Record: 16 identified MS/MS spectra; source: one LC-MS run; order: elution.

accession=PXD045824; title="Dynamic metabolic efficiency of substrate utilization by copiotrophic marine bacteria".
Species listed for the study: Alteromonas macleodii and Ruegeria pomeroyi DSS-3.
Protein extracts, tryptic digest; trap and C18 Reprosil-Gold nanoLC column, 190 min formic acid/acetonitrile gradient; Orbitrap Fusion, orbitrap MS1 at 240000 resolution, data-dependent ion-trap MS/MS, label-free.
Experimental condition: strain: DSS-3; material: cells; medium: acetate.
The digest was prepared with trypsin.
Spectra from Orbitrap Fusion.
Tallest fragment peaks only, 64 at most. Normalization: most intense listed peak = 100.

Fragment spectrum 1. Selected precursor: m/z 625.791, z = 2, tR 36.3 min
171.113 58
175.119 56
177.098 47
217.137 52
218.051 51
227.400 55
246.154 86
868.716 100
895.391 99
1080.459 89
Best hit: AVGQYQDQDAR, probability 90%
Matched intensity: 56%
Stretches of unproven order: A1-V2, G3-Q4, Y5-D9
Fragment matches:
895.39 → y7
1080.46 → y9
246.15 → y2
171.11 → b2
175.12 → y1

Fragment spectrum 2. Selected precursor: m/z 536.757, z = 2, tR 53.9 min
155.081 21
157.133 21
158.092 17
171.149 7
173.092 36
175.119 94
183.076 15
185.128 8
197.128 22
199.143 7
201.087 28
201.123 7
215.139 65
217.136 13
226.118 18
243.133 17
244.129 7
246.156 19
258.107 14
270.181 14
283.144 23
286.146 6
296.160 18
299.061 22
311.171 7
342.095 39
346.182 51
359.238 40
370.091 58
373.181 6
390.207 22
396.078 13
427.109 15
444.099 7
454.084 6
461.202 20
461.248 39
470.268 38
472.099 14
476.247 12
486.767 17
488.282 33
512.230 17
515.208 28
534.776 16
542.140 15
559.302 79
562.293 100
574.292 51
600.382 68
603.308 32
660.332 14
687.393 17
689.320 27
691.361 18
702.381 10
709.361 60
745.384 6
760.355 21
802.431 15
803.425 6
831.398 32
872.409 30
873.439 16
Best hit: EAYFTASQR, probability 99%
Matched intensity: 29%
Stretches of unproven order: E1-A2, S7-Q8
Fragment matches:
562.29 → y5
175.12 → y1
709.36 → y6
346.18 → y6-H2O++
461.25 → y4
173.09 → a2
201.09 → b2
390.21 → y3
158.09 → y1-NH3
183.08 → b2-H2O
373.18 → y3-NH3
286.15 → y2-NH3

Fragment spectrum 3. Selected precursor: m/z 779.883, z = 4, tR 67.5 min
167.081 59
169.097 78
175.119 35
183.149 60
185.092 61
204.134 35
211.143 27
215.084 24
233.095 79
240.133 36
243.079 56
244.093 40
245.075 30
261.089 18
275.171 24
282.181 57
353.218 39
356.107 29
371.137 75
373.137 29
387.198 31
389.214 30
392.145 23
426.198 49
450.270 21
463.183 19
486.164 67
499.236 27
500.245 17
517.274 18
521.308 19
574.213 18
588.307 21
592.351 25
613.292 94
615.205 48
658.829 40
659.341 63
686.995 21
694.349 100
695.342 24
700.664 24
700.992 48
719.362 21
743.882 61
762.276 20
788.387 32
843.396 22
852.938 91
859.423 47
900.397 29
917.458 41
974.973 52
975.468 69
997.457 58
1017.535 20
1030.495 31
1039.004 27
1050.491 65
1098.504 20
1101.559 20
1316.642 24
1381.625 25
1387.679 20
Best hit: APAPIAAPVNDPPMHGAKPADTPSAEPEPDR, probability 90%
Matched intensity: 32%
Stretches of unproven order: A1-P2, P4-I5, P8-D11, P12-K18, P19-D21, S24-E26, P27-E28, P29-D30
Fragment matches:
613.29 → y5
169.10 → b2
1050.49 → y20++
997.46 → y9
282.18 → internal API
426.20 → internal PVND
700.99 → y20+++ 13C
353.22 → internal APIA
240.13 → b3
175.12 → y1
387.20 → y3
900.40 → y8
499.24 → y9++
1381.63 → y13
592.35 → b7
700.66 → y20+++
450.27 → b5
1017.54 → b11
1098.50 → y10
521.31 → b6
Looks chimeric with: EMQDEFAVASQNKAEAAQNAGK (3+, m/z 779.70): y2 204.13, b2 261.09, y3 275.17, y4 389.21, y5 517.27, y6 588.31, y8 788.39, y9 859.42, y11 1101.56

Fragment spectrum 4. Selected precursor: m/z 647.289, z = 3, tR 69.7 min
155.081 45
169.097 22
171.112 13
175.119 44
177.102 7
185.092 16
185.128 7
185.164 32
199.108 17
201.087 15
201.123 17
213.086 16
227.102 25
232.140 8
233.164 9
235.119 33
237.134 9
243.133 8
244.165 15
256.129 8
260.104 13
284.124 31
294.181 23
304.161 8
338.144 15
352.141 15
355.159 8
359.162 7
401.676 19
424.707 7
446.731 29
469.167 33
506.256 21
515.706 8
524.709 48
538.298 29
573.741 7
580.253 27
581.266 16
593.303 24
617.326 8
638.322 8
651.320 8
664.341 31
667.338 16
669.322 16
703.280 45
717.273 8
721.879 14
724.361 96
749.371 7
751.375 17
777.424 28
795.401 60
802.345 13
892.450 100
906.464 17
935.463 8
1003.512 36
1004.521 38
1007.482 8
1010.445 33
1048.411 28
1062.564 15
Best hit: DSEHPHVMDPAGESYLR, probability 99%
Matched intensity: 53%
Stretches of unproven order: D1-H4, P5-H6, S14-L16
Fragment matches:
892.45 → y8
724.36 → y6
795.40 → y7
524.71 → b9++
703.28 → b6
175.12 → y1
235.12 → internal HP
469.17 → b4
284.12 → internal DPA
446.73 → y8++
538.30 → y4
1048.41 → b9
580.25 → internal PHVMD
169.10 → internal PA
401.68 → b7++
213.09 → internal DP
185.09 → internal DP-CO
667.34 → y5
352.14 → b6++
802.35 → b7
237.13 → internal HV
515.71 → b9-H2O++
355.16 → internal PAGE
1007.48 → y9
Looks chimeric with: HKGPEGQNSPELAEAFAR (3+, m/z 646.65): y5 593.30, y6 664.34, y7 777.42, y8 906.46, y9 1003.51

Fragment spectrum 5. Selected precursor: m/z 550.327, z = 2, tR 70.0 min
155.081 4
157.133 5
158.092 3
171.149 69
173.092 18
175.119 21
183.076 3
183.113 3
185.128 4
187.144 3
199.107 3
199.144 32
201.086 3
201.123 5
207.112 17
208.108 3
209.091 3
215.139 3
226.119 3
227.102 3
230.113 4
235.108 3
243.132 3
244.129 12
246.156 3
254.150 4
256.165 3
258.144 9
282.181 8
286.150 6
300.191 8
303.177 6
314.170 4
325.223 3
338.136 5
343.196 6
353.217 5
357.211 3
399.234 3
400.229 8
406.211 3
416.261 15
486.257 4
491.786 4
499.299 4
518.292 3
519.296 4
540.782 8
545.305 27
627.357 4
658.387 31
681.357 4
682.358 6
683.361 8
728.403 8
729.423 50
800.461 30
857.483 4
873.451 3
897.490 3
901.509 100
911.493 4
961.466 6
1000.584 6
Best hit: VVTAALEIQR, probability 99%
Matched intensity: 77%
Stretches of unproven order: none
Fragment matches:
901.51 → y8
171.15 → a2
729.42 → y6
199.14 → b2
658.39 → y5
800.46 → y7
545.31 → y4
175.12 → y1
173.09 → internal TA
416.26 → y3
244.13 → internal TAA
300.19 → b3
282.18 → b3-H2O
286.15 → y2-NH3
343.20 → internal VTAA
303.18 → y2
1000.58 → y9
353.22 → b4-H2O
201.12 → internal VT
157.13 → internal AL-CO
185.13 → internal AL
491.79 → y9-H2O++
314.17 → internal ALE
155.08 → internal TA-H2O
399.23 → y3-NH3
243.13 → internal LE
215.14 → internal LE-CO
226.12 → internal TAA-H2O
256.17 → internal AAL
357.21 → internal TAAL
158.09 → y1-NH3
183.11 → internal VT-H2O
Looks chimeric with: SGLLTQVPAGR (2+, m/z 549.82): b3 258.14, y4 400.23, y5 499.30, y6 627.36, y7 728.40

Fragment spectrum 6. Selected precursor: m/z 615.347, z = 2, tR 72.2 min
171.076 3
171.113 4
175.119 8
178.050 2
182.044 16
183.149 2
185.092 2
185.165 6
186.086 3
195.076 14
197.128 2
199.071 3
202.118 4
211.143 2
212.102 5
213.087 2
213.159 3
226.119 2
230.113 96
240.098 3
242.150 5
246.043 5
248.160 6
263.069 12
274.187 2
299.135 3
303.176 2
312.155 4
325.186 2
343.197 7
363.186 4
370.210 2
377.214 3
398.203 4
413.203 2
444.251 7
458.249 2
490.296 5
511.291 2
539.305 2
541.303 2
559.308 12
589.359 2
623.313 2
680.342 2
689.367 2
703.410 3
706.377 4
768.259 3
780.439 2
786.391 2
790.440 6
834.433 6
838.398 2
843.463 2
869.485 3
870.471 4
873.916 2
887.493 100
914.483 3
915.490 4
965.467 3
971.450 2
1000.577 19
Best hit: TQIPSNVLTTR, probability 99%
Matched intensity: 67%
Stretches of unproven order: T1-Q2, N6-V7
Fragment matches:
887.49 → y8
230.11 → b2
1000.58 → y9
175.12 → y1
444.25 → y8++
343.20 → b3
790.44 → y7
185.17 → internal VL-CO
212.10 → b2-H2O
490.30 → y4
242.15 → internal QI
398.20 → internal PSNV
202.12 → a2
870.47 → y8-NH3
869.49 → y8-H2O
213.16 → internal VL
299.14 → internal PSN
703.41 → y6
377.21 → y3
213.09 → b2-NH3
623.31 → b6-H2O
211.14 → internal IP
185.09 → internal PS
183.15 → internal IP-CO
325.19 → b3-H2O

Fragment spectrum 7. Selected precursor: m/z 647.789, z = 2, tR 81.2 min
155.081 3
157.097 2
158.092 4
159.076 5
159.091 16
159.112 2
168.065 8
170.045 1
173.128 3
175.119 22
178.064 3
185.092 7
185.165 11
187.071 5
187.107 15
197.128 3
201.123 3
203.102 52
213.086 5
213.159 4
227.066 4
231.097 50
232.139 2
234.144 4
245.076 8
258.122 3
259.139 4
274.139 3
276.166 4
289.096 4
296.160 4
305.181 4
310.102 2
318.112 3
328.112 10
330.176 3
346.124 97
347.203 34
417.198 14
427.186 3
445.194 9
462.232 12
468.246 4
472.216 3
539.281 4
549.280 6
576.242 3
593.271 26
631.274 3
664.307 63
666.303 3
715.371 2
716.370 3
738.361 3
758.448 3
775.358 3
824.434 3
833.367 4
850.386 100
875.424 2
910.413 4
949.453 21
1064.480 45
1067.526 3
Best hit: TEDVWAMDATR, probability 99%
Matched intensity: 83%
Stretches of unproven order: T1-E2
Fragment matches:
850.39 → y7
346.12 → b3
664.31 → y6
203.10 → a2
231.10 → b2
1064.48 → y9
347.20 → y3
593.27 → y5
175.12 → y1
949.45 → y8
159.09 → imm W
417.20 → a4
462.23 → y4
328.11 → b3-H2O
445.19 → b4
245.08 → internal ED
213.09 → b2-H2O
159.08 → internal DA-CO
187.07 → internal DA
158.09 → y1-NH3
259.14 → y2-NH3
833.37 → y7-NH3
276.17 → y2
227.07 → internal ED-H2O
258.12 → internal WA
472.22 → internal DVWA
427.19 → b4-H2O
318.11 → internal AMD
631.27 → b5
576.24 → y5-NH3
330.18 → y3-NH3

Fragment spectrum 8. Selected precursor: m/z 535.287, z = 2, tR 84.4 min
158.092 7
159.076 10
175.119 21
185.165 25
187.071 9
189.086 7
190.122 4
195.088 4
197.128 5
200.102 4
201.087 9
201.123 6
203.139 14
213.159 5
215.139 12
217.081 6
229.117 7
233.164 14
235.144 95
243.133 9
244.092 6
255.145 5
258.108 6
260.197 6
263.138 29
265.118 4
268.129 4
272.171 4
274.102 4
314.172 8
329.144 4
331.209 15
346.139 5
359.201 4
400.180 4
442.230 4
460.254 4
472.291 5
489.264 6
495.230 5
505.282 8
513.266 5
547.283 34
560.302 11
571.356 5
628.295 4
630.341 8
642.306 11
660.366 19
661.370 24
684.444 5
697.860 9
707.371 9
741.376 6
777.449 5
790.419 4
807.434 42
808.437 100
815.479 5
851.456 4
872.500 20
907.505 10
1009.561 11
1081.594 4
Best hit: YVFLSEGVR, probability 99%
Matched intensity: 36%
Stretches of unproven order: Y1-V2, G7-V8
Fragment matches:
235.14 → a2
807.43 → y7
547.28 → y5
263.14 → b2
175.12 → y1
660.37 → y6
331.21 → y3
505.28 → b4-H2O
158.09 → y1-NH3
274.10 → internal SEG
460.25 → y4

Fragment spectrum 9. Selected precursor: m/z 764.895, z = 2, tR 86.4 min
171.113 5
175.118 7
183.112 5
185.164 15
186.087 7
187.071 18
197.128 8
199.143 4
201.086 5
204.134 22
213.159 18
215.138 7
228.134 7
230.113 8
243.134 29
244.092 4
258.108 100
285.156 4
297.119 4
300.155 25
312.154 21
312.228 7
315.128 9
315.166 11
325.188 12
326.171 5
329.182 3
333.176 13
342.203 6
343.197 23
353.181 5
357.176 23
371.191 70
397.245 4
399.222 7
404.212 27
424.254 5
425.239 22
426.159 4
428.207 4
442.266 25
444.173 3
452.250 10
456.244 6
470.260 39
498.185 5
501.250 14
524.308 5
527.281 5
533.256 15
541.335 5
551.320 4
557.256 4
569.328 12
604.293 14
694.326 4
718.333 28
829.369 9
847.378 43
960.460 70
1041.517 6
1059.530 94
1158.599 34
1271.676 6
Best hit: AGELVVIENAEAEGK, probability 99%
Matched intensity: 85%
Stretches of unproven order: A1-E3, G14-K15
Fragment matches:
258.11 → b3
1059.53 → y10
960.46 → y9
371.19 → b4
847.38 → y8
470.26 → b5
1158.60 → y11
243.13 → internal EL
718.33 → y7
404.21 → y4
300.16 → internal GEL
442.27 → a5
343.20 → a4
357.18 → internal IEN
204.13 → y2
187.07 → internal GE
213.16 → internal LV
185.16 → internal LV-CO
533.26 → y5
604.29 → y6
333.18 → y3
569.33 → b6
315.17 → y3-H2O
452.25 → b5-H2O
829.37 → y8-H2O
315.13 → internal ENA
230.11 → a3
186.09 → internal NA
312.23 → internal LVV
215.14 → internal EL-CO
399.22 → internal GELV
1041.52 → y10-H2O
1271.68 → y12
456.24 → internal VIEN
342.20 → internal ELV
201.09 → internal AE
541.34 → a6
353.18 → b4-H2O
244.09 → internal EN
199.14 → internal VV
297.12 → internal ENA-H2O
551.32 → b6-H2O
444.17 → internal ENAE

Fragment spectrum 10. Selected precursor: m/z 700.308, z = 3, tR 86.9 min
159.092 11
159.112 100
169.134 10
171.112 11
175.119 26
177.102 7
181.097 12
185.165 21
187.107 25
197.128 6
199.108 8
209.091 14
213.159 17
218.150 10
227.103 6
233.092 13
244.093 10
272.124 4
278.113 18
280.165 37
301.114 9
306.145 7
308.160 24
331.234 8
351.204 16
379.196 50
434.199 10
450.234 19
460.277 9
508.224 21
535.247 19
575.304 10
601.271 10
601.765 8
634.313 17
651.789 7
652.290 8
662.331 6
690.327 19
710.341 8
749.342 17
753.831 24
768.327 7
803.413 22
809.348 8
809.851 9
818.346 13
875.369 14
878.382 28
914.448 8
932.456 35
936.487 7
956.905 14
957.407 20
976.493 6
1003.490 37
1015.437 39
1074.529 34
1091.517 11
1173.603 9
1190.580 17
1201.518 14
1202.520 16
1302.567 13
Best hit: SVYNEGFTWHEDVTSGDR, probability 99%
Matched intensity: 49%
Stretches of unproven order: S1-V2, G6-F7, S15-D17
Fragment matches:
159.11 → a2
1015.44 → y9
878.38 → y8
175.12 → y1
187.11 → b2
753.83 → y13++
508.22 → y9++
957.41 → y16++ 13C
535.25 → y5
278.11 → internal YN
634.31 → y6
749.34 → y7
1202.52 → y10 13C
956.91 → y16++
209.09 → y4-NH3++
1201.52 → y10
875.37 → y15++
1302.57 → y11
818.35 → y14++
159.09 → imm W
434.20 → y4
244.09 → internal NE
809.85 → y14-H2O++ 13C
301.11 → internal NEG
652.29 → y11++ 13C
809.35 → y14-H2O++
651.79 → y11++
306.15 → internal GFT
Looks chimeric with: EPVAAEIDDELAK (2+, m/z 700.35): y2 218.15, b2 227.10, y3 331.23, y4 460.28, y5 575.30, y6 690.33, y7 803.41, y8 932.46, y9 1003.49, y10 1074.53, y11 1173.60

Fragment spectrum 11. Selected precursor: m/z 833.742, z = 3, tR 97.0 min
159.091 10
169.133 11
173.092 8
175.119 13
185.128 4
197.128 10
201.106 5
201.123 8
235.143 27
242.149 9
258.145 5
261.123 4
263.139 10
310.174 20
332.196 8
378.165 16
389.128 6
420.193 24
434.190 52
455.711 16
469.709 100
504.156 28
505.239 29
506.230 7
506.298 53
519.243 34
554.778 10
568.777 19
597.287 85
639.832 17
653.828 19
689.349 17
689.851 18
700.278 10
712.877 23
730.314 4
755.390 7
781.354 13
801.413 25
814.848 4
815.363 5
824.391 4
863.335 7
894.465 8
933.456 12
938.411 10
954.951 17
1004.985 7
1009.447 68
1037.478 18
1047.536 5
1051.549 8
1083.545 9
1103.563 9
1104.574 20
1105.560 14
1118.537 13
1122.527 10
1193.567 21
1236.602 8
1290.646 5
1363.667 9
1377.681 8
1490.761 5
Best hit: TAYHEAGHAVVGLALPMC[Carbamidomethyl]DPVYK, probability 99%
Matched intensity: 66%
Stretches of unproven order: T1-A2, Y3-G7, P16-M17, C18-D19, P20-V21, Y22-K23
Fragment matches:
469.71 → b9++
597.29 → b12++
1009.45 → y8
506.30 → y4
434.19 → b8++
519.24 → b10++
504.16 → internal PMC[Carbamidomethyl]D
235.14 → internal VY-CO
1193.57 → b12
310.17 → y2
568.78 → b11++
653.83 → b13++
689.85 → b14++ 13C
1037.48 → b10
689.35 → b14++
781.35 → y6
1118.54 → b11-H2O
169.13 → internal PV-CO
263.14 → internal VY
1122.53 → y9
938.41 → b9
700.28 → internal PMC[Carbamidomethyl]DPV
197.13 → internal PV
242.15 → internal GLA
1363.67 → y12
173.09 → b2
1377.68 → b14
389.13 → internal PMC[Carbamidomethyl]
1490.76 → b15
730.31 → b7
185.13 → internal LA

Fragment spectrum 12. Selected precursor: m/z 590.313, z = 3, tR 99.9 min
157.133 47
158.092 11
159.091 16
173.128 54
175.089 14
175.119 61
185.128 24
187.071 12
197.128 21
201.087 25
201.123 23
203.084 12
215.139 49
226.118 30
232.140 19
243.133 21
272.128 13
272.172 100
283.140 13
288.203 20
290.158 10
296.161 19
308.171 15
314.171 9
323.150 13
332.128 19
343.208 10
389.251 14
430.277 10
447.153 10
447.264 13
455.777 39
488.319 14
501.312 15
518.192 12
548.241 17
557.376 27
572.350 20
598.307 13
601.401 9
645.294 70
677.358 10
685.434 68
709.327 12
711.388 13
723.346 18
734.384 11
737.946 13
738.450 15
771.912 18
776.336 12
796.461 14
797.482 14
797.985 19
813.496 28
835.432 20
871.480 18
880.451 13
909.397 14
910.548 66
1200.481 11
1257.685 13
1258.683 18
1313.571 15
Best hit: EIAAEMDVPQGAGLIVR, probability 99%
Matched intensity: 38%
Stretches of unproven order: E1-I2, A4-M6, D7-V8, G11-A12, G13-V16
Fragment matches:
645.29 → b6
685.43 → y7
910.55 → y9
175.12 → y1
215.14 → a2
455.78 → y9++
813.50 → y8
557.38 → y5
243.13 → b2
296.16 → b3-H2O
332.13 → internal AEM
796.46 → y8-NH3
447.26 → y9-NH3++
283.14 → internal PQG
158.09 → y1-NH3
447.15 → internal AEMD
314.17 → b3
Looks chimeric with: TVAVHPVMAEELVTLR (3+, m/z 588.99): b2 201.12, y2 288.20, y3 389.25, y4 488.32, y5 601.40, y11 1257.69

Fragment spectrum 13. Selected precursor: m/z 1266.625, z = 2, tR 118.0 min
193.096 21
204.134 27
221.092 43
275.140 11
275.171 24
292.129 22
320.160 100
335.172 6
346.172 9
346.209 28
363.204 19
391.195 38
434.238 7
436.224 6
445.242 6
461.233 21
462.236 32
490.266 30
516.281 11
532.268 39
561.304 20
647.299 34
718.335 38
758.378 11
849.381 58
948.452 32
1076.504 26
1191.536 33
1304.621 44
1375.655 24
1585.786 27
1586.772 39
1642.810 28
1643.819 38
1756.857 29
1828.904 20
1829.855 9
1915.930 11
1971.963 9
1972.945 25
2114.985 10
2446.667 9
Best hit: GYVVAAGSANGPLALDQVMADADAAGK, probability 99%
Matched intensity: 73%
Stretches of unproven order: G1-Y2, V4-A5, G7-A9, P12-L13, G26-K27
Fragment matches:
320.16 → b3
849.38 → y9
1304.62 → y13
221.09 → b2
532.27 → y6
718.34 → y8
1643.82 → y17 13C
647.30 → y7
1191.54 → y12
948.45 → y10
490.27 → b5
1756.86 → y18
346.21 → y4
1642.81 → y17
204.13 → y2
1585.79 → y16
1076.50 → y11
1375.66 → y14
275.17 → y3
461.23 → y5
193.10 → a2
561.30 → b6
758.38 → b9-H2O
1971.96 → y21

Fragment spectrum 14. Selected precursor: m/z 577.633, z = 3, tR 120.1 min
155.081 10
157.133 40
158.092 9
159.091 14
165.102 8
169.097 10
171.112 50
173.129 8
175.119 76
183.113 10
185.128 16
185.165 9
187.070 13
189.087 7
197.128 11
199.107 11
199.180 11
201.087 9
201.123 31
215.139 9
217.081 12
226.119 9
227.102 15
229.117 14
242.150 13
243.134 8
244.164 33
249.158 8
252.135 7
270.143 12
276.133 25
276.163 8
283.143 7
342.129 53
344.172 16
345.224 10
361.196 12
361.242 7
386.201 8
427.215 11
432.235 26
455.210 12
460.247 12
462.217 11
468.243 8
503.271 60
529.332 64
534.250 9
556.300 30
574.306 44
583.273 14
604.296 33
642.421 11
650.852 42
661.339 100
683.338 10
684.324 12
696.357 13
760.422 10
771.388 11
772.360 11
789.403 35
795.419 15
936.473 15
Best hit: LGAPEDLVFQSAAAWR, probability 99%
Matched intensity: 59%
Stretches of unproven order: L1-G2, P4-E5
Fragment matches:
661.34 → y6
175.12 → y1
503.27 → y4
342.13 → internal PED
171.11 → b2
574.31 → y5
789.40 → y7
201.12 → internal DL-CO
432.24 → y3
276.13 → internal FQ
344.17 → y2-NH3
227.10 → internal PE
936.47 → y8
795.42 → b8
583.27 → b6
159.09 → imm W
229.12 → internal DL
242.15 → b3
696.36 → b7
455.21 → internal PEDL
361.20 → y2
199.11 → internal PE-CO
772.36 → y7-NH3
771.39 → y7-H2O
169.10 → internal AP
158.09 → y1-NH3
226.12 → internal GAP
468.24 → b5
386.20 → y7-H2O++
252.14 → y4++

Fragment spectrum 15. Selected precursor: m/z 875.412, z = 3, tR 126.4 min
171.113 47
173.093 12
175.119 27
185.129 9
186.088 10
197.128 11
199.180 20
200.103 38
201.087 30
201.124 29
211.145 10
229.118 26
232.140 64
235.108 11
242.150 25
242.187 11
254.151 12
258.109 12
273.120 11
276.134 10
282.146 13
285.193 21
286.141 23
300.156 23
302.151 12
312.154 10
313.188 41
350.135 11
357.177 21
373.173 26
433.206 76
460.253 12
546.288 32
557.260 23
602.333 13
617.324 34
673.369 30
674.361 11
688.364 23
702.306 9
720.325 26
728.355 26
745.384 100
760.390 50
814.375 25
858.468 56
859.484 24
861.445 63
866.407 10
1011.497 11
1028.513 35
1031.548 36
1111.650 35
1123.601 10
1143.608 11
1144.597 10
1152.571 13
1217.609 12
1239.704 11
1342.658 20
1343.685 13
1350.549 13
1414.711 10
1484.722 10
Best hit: EAVEQYGSSDSGASLGDILGAALKGDN, probability 90%
Matched intensity: 42%
Stretches of unproven order: E1-A2, E4-Q5, G7-L15, G16-I18, K24-N27
Fragment matches:
745.38 → y8
433.21 → y4
858.47 → y9
313.19 → internal LGAA
200.10 → internal GAA
617.32 → y6
546.29 → y5
201.09 → b2
373.17 → internal SLGD
720.33 → b6
728.36 → y8-NH3
688.36 → y7
557.26 → b5
300.16 → b3
286.14 → internal LGD
282.15 → b3-H2O
1350.55 → b14-H2O
173.09 → a2
1143.61 → y12
702.31 → b6-H2O
Looks chimeric with: GLADSFQAAFEAAGGTVTISAAHEDGK (3+, m/z 874.42): b2 171.11, b3 242.15, b4 357.18, y8 814.38, y14 1342.66

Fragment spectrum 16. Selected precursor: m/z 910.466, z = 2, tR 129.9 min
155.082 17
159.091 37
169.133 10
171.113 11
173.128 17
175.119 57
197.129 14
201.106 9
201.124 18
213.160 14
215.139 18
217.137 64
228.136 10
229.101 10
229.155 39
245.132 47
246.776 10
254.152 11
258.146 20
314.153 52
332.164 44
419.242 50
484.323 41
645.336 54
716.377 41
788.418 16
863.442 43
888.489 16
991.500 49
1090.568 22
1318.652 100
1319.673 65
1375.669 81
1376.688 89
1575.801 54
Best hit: MISLGPMVQFAPEPFR, probability 99%
Matched intensity: 63%
Stretches of unproven order: M1-I2, L4-G5, P6-M7, P12-E13, P14-F15
Fragment matches:
1318.65 → y11
217.14 → a2
175.12 → y1
1575.80 → y14
645.34 → y5
314.15 → b3-H2O
419.24 → y3
991.50 → y8
245.13 → b2
332.16 → b3
863.44 → y7
716.38 → y6
1090.57 → y9
258.15 → internal SLG
201.12 → internal IS
173.13 → internal IS-CO
155.08 → internal GP
171.11 → internal LG
229.10 → internal PM
228.14 → internal VQ
201.11 → internal PM-CO